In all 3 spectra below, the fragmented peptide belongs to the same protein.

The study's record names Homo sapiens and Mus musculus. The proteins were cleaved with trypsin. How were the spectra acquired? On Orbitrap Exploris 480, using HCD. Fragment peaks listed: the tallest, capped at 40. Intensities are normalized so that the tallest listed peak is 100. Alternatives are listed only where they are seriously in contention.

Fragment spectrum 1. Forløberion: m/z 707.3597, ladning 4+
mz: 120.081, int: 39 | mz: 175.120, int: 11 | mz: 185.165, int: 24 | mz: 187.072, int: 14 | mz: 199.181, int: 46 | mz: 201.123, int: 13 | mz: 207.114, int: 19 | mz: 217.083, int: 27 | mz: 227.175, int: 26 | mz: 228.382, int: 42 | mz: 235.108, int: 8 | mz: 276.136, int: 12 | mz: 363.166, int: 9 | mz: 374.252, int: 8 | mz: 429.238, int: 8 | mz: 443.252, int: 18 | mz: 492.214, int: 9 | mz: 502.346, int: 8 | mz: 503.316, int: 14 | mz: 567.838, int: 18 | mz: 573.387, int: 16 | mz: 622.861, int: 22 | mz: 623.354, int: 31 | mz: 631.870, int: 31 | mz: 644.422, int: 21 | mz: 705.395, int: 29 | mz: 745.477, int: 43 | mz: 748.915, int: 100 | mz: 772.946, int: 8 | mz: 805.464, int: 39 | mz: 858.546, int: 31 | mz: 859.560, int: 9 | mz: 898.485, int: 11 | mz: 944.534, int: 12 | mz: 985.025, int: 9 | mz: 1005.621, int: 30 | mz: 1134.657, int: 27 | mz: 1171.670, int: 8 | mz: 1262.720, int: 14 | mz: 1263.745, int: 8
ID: LISEVDSDGDGEISFQEFLTAAKKAR (confidence 99%)
Assigned peaks: y13^2 = 748.915; a2 = 199.181; y7 = 745.477; immonium F = 120.081; y14^2 = 805.464; y8 = 858.546; y11-NH3^2 = 623.354; y11^2 = 631.870; y9 = 1005.621; y12^2 = 705.395; internal SE = 217.083; y10 = 1134.657; b2 = 227.175; y11-H2O^2 = 622.861; y6 = 644.422; internal SF-CO = 207.114; b4 = 443.252; y10^2 = 567.838; y5 = 573.387; internal GE = 187.072; y9^2 = 503.316; y11 = 1262.720; internal IS = 201.123; internal FQ = 276.136; y16^2 = 898.485; y1 = 175.120; internal SFQ = 363.166; internal SF = 235.108; y3 = 374.252; internal ISEV = 429.238; y4 = 502.346

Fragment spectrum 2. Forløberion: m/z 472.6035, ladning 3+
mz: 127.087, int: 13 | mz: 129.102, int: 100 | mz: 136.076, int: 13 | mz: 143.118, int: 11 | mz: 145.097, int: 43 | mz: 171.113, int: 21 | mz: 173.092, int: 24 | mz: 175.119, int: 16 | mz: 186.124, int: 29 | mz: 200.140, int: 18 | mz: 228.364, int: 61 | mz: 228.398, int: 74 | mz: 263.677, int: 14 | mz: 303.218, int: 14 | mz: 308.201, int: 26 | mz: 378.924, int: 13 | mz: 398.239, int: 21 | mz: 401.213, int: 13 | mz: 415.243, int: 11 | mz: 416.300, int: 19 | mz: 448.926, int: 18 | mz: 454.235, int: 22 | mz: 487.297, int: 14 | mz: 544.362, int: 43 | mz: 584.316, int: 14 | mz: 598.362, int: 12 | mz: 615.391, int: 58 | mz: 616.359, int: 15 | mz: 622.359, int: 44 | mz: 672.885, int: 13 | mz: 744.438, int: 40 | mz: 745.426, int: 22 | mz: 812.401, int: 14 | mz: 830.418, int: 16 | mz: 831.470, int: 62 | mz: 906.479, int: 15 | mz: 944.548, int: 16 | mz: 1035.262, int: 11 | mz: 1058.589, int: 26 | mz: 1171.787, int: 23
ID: ATGKNLSEAQLRK (confidence 99%)
Assigned peaks: y1-H2O = 129.102; y7 = 831.470; y5 = 615.391; y11^2 = 622.359; a2 = 145.097; y4 = 544.362; y6 = 744.438; internal GK = 186.124; y9 = 1058.589; y5^2 = 308.201; b2 = 173.092; b5-H2O = 454.235; y3 = 416.300; y12^3 = 448.926; y3-NH3^2 = 200.140; y8 = 944.548; y2 = 303.218; y12^2 = 672.885; b8^2 = 401.213; y5-NH3 = 598.362; y11^3 = 415.243

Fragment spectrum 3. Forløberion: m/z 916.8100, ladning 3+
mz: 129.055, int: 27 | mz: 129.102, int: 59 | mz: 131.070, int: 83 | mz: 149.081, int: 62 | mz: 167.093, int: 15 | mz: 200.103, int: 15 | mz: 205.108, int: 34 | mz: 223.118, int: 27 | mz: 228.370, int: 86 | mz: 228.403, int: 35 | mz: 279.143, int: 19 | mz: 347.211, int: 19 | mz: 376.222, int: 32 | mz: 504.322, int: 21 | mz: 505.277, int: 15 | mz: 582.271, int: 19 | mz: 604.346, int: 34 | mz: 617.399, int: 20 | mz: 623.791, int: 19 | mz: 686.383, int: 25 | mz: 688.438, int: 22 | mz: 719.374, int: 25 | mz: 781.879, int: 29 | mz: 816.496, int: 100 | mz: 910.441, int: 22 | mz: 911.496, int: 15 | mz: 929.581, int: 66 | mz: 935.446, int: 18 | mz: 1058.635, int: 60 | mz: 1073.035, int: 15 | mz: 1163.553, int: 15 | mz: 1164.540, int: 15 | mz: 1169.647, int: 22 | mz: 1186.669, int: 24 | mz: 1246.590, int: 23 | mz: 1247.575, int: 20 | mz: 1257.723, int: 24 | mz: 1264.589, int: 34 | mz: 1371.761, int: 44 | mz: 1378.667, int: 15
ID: KAFSAVDTDGNGTINAQELGAALKATGK (confidence 99%)
Assigned peaks: y9 = 816.496; y10 = 929.581; y11 = 1058.635; y1-H2O = 129.102; y14 = 1371.761; b13 = 1264.589; b6 = 604.346; y4 = 376.222; b16^2 = 781.879; y14^2 = 686.383; b7 = 719.374; y13 = 1257.723; y12 = 1186.669; b13-H2O = 1246.590; y12-NH3 = 1169.647; y7 = 688.438; b18^2 = 910.441; y5 = 504.322; b13-NH3 = 1247.575; y6 = 617.399; b13-H2O^2 = 623.791; b3 = 347.211; b12^2 = 582.271; b9 = 935.446; y22^2 = 1073.035; b5 = 505.277; internal AQ = 200.103; b12 = 1163.553

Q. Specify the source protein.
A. Calmodulin-like protein 5 (CALML5, Q9NZT1, Homo sapiens).

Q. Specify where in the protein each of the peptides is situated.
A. KAFSAVDTDGNGTINAQELGAALKATGK (15-42), ATGKNLSEAQLRK (39-51), LISEVDSDGDGEISFQEFLTAAKKAR (52-77).

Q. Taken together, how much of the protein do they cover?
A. 43% coverage, from 63 of 146 residues.